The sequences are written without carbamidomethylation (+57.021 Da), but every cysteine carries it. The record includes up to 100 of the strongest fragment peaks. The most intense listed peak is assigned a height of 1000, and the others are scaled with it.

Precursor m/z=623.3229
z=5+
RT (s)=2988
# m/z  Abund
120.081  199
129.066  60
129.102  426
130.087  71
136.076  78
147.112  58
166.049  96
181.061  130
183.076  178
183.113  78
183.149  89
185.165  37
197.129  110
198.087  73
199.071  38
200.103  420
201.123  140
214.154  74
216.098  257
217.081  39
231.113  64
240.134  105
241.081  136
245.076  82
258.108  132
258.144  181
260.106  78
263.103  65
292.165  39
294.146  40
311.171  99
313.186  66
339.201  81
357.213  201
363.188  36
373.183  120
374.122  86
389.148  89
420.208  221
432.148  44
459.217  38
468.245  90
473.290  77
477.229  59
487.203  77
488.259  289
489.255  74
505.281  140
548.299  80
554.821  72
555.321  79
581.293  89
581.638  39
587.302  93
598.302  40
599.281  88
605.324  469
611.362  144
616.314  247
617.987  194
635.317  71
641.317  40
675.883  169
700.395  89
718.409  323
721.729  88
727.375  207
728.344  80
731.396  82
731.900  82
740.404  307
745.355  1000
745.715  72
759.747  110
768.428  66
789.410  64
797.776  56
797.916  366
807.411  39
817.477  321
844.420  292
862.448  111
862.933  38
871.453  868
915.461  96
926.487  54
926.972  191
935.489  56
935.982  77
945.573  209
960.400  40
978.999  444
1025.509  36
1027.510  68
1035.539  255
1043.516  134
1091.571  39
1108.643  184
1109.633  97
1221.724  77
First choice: KEVMQEVAQLSQFDEELYKVIGKGSEK - 0.99
Elemental formula: C137H222N34O46S | Explained intensity: 78% | Bond coverage: 24 of 26 | Source protein: Serine--tRNA ligase, cytoplasmic (SARS1, P49591) | Protein's organism: Homo sapiens | Measured neutral mass: 3111.578 Da | Stretches of unproven order: K1-E2, S25-E26
Peak identities: 120.081 = immonium F, 129.102 = y1-H2O, 130.087 = y1-NH3, 136.076 = immonium Y, 147.112 = y1, 183.113 = internal-LS-H2O, 198.087 = internal-SQ-H2O, 199.071 = internal-SE-H2O, 200.103 = internal-AQ, 201.123 = internal-LS, 216.098 = internal-SQ, 217.081 = internal-SE, 240.134 = b2-H2O, 245.076 = internal-DE, 258.108 = internal-QE, 258.144 = b2, 260.106 = internal-MQ, 263.103 = internal-FD, 292.165 = internal-YK, 313.186 = internal-AQL, 339.201 = b3-H2O, 357.213 = b3, 363.188 = y3, 373.183 = b6²⁺, 374.122 = internal-DEE, 389.148 = internal-MQE, 420.208 = y4, 473.290 = y9²⁺, 487.203 = internal-DEEL, 488.259 = b4, 548.299 = y5, 554.821 = y10²⁺, 555.321 = y10²⁺ iso1, 598.302 = b5-H2O, 599.281 = b5-NH3, 605.324 = y6, 611.362 = y11²⁺, 616.314 = b5, 675.883 = y12²⁺, 700.395 = y7-H2O, 718.409 = y7, 731.396 = y13-H2O²⁺, 731.900 = y13-NH3²⁺, 740.404 = y13²⁺, 745.355 = b6, 789.410 = y14-NH3²⁺, 797.916 = y14²⁺, 817.477 = y8, 844.420 = b7, 862.448 = y15-H2O²⁺, 862.933 = y15-NH3²⁺, 871.453 = y15²⁺, 915.461 = b8, 926.487 = y16-H2O²⁺, 926.972 = y16-NH3²⁺, 935.489 = y16²⁺, 935.982 = y16²⁺ iso1, 945.573 = y9, 978.999 = y17²⁺, 1025.509 = b9-H2O, 1035.539 = y18²⁺, 1043.516 = b9, 1108.643 = y10, 1221.724 = y11

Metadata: The sample is from Homo sapiens. For digestion, trypsin was used. Fragmentation = HCD.